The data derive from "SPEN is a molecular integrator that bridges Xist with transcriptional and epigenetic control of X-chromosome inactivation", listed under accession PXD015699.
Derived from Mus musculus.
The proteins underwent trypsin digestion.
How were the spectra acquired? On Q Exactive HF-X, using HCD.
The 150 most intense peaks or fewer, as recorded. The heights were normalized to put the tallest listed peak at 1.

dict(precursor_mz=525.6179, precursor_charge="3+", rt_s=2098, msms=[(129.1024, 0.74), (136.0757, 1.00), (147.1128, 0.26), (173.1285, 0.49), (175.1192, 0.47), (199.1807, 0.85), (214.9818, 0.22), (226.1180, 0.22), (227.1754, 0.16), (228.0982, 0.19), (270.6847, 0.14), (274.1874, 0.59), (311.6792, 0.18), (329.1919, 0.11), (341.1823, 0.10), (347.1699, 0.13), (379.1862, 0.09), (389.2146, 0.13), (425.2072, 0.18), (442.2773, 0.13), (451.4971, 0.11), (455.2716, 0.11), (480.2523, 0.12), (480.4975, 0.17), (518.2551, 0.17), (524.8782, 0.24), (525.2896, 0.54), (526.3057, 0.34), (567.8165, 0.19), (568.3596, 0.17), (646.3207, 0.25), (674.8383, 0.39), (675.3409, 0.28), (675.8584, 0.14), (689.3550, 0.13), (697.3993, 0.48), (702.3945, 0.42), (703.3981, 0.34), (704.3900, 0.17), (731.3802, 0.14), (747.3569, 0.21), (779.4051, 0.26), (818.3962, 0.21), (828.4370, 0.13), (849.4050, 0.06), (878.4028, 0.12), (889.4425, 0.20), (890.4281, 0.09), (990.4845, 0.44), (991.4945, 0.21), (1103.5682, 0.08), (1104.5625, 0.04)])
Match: LLGSTLTAEEKQER
How sure: very strong
PTMs: none
Formula: C66H115N19O25
Precursor error: +0.5 ppm
Cleavages seen: 8 of 13
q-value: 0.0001
Protein: Actin-related protein 5 (Actr5, Q80US4)
Residues: 284-297
Protein's organism: Mus musculus
Observed mass: 1573.832 Da
Stretches of unproven order: G3-T5, E10-E13
What each peak is:
ion	m/z
y1	175.1192
y5	689.3550
y6	818.3962
y7	889.4425
y8	990.4845
y9	1103.5682
y12²⁺	674.8383
y13²⁺	731.3802
b2	227.1754
a2	199.1807
y12²⁺+i	675.3409
y8+i	991.4945
y9+i	1104.5625
Another precursor seems to contribute: AIRNIEMTQEDVR, 3+, precursor 525.60. Ions: y2 274.1874, y3 389.2146, b4 455.2716, y4 518.2551, b5 568.3596, b6 697.3993, b7 828.4370, y7 878.4028